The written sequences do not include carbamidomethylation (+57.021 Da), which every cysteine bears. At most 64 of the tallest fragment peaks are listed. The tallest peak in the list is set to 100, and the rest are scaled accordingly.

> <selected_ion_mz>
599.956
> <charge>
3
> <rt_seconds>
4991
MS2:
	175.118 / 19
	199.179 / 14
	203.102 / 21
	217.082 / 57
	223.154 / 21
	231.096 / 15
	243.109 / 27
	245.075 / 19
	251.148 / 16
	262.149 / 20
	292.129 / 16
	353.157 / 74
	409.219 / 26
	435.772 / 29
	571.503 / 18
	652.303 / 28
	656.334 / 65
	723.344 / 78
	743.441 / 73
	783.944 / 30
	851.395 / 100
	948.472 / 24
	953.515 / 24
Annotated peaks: 175.118 (y1); 262.149 (y2); 409.219 (y3); 652.303 (y5); 723.344 (y6); 851.395 (y8); 656.334 (b6); 243.109 (NQ internal); 292.129 (YQ internal)
Sequence: KLNQGDYQGAANEFSR [fairly high]
PTMs: none
Formula: C76H116N24O27
Calculated monoisotopic mass: 1796.8442 Da
Matched intensity: 47%
Measured neutral mass: 1796.846 Da

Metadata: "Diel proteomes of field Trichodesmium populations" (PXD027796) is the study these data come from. Experimental condition: organism: Trichodesmium; material: colonies of mixed morphology; setting: open ocean surface, subtropical Atlantic; extract: SDS protein extract, tryptic digest. enzyme=trypsin. What were the spectra measured on? Q Exactive HF.